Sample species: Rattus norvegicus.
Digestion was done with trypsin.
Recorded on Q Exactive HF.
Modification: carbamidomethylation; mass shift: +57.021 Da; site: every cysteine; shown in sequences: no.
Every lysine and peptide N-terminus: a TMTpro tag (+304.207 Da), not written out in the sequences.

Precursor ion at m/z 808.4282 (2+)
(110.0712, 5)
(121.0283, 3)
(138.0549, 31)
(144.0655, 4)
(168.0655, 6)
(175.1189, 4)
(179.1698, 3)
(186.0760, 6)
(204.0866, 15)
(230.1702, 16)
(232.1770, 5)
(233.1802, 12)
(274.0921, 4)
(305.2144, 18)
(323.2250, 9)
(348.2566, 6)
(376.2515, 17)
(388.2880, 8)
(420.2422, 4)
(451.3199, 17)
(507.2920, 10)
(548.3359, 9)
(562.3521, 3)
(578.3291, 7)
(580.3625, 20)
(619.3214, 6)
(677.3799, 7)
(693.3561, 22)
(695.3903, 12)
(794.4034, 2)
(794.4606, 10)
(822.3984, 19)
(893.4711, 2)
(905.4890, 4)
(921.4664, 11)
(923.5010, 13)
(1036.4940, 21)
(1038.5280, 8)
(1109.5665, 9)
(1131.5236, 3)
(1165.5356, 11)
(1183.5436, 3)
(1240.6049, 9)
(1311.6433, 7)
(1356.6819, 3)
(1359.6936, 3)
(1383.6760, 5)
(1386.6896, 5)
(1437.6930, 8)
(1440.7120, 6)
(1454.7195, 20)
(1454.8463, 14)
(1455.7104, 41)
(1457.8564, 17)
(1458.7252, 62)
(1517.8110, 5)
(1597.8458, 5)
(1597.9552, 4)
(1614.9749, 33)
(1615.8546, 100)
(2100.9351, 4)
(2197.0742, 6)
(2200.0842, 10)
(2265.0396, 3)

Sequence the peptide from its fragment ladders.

The neutral mass is 1614.842 Da for the 2+ precursor at m/z 808.4282.

y ladder, read from the C-terminal end, beginning with water plus a proton (19.018):
y1 451.3199: +432.3021 = K(+304.21)
y2 580.3625: +129.0426 = E
y3 695.3903: +115.0278 = maybe D
y4 794.4606: +99.0703 = V
y5 923.5010: +129.0404 = E
y6 1038.5280: +115.0270 = D
y7 1109.5665: +71.0385 = A
y8 1240.6049: +131.0384 = M
How far from the last y ion to MH+? 375.24 = A with the terminal +304.21

b ions read from the N-terminal end; the starting point is a proton (1.007):
b1 376.2515: +375.2442 = A with the terminal +304.21
b2 507.2920: +131.0405 = M
b3 578.3291: +71.0371 = A
b4 693.3561: +115.0270 = D
b5 822.3984: +129.0423 = E
b6 921.4664: +99.0680 = V
b7 1036.4940: +115.0276 = maybe D
b8 1165.5356: +129.0416 = E
MH+ less water exceeds the last b ion by 432.30, corresponding to K(+304.21)

From these steps alone: AMADEV[gap 115.0276]EK.

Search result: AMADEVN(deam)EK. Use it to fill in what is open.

115.0276 Da is N(deam), whose residues add up to 115.027.
Calculated mass 1614.842 Da; observed 1614.842 Da.

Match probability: 99%
Assigned peaks: cleaved tag = 305.2144; a1 = 348.2566; b1 = 376.2515; y1 = 451.3199; b2 = 507.2920; y2-H2O = 562.3521; b3 = 578.3291; y2 = 580.3625; y3-H2O = 677.3799; b4 = 693.3561; y3 = 695.3903; a5 = 794.4034; y4 = 794.4606; b5 = 822.3984; a6 = 893.4711; y5-H2O = 905.4890; b6 = 921.4664; y5 = 923.5010; b7 = 1036.4940; y6 = 1038.5280; y7 = 1109.5665; b8 = 1165.5356; y8 = 1240.6049; p = 1615.8546